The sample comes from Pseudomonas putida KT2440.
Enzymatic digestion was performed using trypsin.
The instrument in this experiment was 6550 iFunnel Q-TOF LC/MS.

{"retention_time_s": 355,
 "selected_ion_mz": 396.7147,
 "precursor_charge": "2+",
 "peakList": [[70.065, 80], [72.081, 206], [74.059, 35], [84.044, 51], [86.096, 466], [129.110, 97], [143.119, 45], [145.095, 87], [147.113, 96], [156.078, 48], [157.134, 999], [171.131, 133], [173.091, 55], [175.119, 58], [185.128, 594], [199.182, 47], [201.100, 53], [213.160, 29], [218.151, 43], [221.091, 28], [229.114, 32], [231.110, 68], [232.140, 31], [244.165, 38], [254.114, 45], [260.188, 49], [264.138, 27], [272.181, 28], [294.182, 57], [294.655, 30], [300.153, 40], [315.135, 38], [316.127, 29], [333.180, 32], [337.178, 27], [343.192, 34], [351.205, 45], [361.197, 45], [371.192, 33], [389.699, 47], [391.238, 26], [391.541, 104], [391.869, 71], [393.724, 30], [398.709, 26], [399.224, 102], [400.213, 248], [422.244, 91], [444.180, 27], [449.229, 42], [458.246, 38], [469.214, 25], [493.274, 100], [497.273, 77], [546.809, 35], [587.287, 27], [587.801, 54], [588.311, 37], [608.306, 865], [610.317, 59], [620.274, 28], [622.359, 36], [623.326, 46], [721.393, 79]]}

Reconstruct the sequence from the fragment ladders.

From precursor m/z 396.7147 and charge 2+, the neutral mass comes to 791.415 Da.

Starting from water plus a proton (19.018), the y series reads from the C-terminus:
y1 147.113: +128.095 = K
y2 294.182: +147.069 = F
y3 351.205: +57.023 = G
y4 422.244: +71.039 = A
y5 493.274: +71.030 = A
y6 608.306: +115.032 = D
y7 721.393: +113.087 = L/I
Step from the last y ion to MH+: 71.03 = A

b series, read from the N-terminus, beginning at a proton (1.007):
b2 185.128: +184.121 = maybe A + L/I; order not shown
b3 300.153: +115.025 = D
b4 371.192: +71.039 = A

matched_peptide = ALDAAGFK; calculated_mass = 791.418 Da. The ladders do not distinguish L from I.

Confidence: 99%
Annotation: 147.11 (y1), 294.18 (y2), 351.21 (y3), 422.24 (y4), 493.27 (y5), 608.31 (y6), 721.39 (y7), 361.20 (y7^2), 185.13 (b2), 300.15 (b3), 371.19 (b4), 157.13 (a2), 86.10 (L/I immonium)